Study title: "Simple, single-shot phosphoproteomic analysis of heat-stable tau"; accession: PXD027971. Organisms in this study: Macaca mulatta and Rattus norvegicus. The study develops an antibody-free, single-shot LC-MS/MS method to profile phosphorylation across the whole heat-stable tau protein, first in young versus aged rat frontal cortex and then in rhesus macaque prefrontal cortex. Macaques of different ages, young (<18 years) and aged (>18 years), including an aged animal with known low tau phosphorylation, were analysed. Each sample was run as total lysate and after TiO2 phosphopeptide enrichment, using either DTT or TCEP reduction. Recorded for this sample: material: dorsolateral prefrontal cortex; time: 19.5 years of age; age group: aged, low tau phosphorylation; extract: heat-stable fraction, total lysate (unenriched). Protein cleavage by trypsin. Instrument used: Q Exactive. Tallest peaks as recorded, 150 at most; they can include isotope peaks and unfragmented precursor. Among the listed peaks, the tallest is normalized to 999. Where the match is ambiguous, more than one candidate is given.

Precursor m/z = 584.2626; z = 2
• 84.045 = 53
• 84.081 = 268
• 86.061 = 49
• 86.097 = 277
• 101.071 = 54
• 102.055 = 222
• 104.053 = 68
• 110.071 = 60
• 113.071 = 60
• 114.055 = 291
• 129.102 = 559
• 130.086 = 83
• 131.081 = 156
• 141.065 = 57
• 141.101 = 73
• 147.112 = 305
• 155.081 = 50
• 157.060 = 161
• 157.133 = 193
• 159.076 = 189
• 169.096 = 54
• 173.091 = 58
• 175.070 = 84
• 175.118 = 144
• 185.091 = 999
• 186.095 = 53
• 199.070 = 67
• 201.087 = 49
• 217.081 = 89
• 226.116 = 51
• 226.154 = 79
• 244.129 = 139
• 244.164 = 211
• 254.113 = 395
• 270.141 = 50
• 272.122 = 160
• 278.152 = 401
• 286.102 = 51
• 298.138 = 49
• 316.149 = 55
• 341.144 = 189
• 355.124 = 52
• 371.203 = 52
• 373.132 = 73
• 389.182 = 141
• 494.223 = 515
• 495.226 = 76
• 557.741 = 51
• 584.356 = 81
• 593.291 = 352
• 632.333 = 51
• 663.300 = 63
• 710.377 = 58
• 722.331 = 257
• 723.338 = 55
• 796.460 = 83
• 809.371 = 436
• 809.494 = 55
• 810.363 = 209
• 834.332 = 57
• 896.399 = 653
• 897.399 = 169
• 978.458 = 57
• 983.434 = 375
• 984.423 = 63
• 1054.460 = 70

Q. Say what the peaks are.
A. immonium E-H2O at 84.045, immonium K-NH3 at 84.081, a1 at 86.061, immonium E at 102.055, immonium M at 104.053, b1 at 114.055, y1-H2O at 129.102, y1-NH3 at 130.086, int(AS-CO) at 131.081, int(AS-H2O) at 141.065, y1 at 147.112, int(SS-H2O) at 157.060, int(AS) at 159.076, int(SS) at 175.070, b2 at 185.091, b2 M+1 at 186.095, int(SE-H2O) at 199.070, int(SE) at 217.081, a3 at 244.129, b3-H2O at 254.113, b3 at 272.122, y2 at 278.152, int(SEV-H2O) at 298.138, int(SEV) at 316.149, b4-H2O at 341.144, y3-H2O at 389.182, y4 at 494.223, y4 M+1 at 495.226, y5 at 593.291, y6 at 722.331, y6 M+1 at 723.338, y7 at 809.371, y8 at 896.399, y8 M+1 at 897.399, y9 at 983.434, y10 at 1054.460

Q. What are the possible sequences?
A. (+42.01)-AASSSEVSEMK
Probability: 0.99

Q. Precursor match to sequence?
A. Error in ppm: -1.6 (calculated m/z 584.2635).